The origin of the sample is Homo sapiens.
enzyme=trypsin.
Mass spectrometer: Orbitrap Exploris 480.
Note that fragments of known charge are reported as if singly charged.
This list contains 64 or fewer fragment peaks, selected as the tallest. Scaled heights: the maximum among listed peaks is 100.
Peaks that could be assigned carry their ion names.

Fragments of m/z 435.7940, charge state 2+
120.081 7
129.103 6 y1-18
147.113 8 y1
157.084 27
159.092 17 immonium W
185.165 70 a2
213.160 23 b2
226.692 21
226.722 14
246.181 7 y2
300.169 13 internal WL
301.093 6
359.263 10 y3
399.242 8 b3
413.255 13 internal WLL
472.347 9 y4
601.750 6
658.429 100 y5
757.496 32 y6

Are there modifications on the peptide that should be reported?
No, none.

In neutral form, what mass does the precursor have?
869.573 Da = 2 × (m/z − 1.00728).

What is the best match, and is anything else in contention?
* IVWLLVK (confidence 99%)